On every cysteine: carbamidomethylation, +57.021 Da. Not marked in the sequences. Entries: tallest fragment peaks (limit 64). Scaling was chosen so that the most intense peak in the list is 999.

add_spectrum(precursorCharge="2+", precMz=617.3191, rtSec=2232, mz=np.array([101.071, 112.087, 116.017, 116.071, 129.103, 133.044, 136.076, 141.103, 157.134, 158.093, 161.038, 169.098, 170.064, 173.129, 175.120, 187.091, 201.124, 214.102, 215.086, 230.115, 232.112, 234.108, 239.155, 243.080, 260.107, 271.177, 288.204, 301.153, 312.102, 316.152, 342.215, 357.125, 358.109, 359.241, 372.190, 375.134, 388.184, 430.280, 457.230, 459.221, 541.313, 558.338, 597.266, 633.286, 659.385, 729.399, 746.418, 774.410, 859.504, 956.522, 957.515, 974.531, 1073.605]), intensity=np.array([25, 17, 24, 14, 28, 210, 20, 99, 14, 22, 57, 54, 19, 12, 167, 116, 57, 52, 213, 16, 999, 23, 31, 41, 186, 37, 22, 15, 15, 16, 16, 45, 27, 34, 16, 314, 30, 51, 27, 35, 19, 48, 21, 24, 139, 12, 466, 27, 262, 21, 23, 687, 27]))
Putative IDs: {"CVDISTQAAIR": "50%", "CVDISTQAALR": "50%"}
What each peak is, taking the likeliest candidate:
ion	m/z
imm. Q	101.071
imm. R-17	112.087
a1	133.044
y1-17	158.093
internal IS-28	173.129
y1	175.120
internal IS	201.124
internal TQ	230.115
a2	232.112
b2	260.107
y2-17	271.177
y2	288.204
internal TQA	301.153
internal DIS	316.152
y3-17	342.215
b3-18	357.125
y3	359.241
internal TQAA	372.190
b3	375.134
internal STQA	388.184
y4	430.280
y5-17	541.313
y5	558.338
y6	659.385
y7	746.418
y8	859.504
y9-18	956.522
y9	974.531
y10	1073.605

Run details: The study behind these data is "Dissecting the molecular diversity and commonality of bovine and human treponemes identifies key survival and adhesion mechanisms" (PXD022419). Sample conditions: organism: Treponema sp. T19; material: cell pellet. Protein cleavage by trypsin. The peptides were measured on Q Exactive.